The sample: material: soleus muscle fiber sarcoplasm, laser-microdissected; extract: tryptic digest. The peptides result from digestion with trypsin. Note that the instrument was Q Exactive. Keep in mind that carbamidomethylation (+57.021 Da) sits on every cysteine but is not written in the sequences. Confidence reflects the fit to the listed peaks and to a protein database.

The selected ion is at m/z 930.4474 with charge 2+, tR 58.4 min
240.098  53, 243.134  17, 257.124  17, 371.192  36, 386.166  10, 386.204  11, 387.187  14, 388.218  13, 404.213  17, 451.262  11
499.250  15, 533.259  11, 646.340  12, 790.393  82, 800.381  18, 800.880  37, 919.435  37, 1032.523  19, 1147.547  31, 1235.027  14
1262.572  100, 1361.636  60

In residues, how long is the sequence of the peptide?
The peptide is 16 residues long.

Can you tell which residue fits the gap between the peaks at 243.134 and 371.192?
A difference of 128.058 is observed; it matches glutamine (Q), residue mass 128.059.

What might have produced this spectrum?
LEQQVDDLEGSLEQEK (almost certain, 99%)

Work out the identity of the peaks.
- b2, 243.134
- int(QQ), 257.124
- b3, 371.192
- int(EQQ), 386.166
- y3-H2O, 386.204
- y3-NH3, 387.187
- y3, 404.213
- b4, 499.250
- y4, 533.259
- y5, 646.340
- y7, 790.393
- y14-H2O²⁺, 800.381
- y8, 919.435
- y9, 1032.523
- y10, 1147.547
- y11, 1262.572
- y12, 1361.636

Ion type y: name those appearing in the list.
y3, y4, y5, y7, y8, y9, y10, y11 and y12.

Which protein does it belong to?
Myosin-2 (Myh2, G3UW82), residues 1034 to 1049 (not unique: other genes encoding it, 5).

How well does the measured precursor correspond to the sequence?
Computed m/z 930.4471, giving +0.3 ppm error.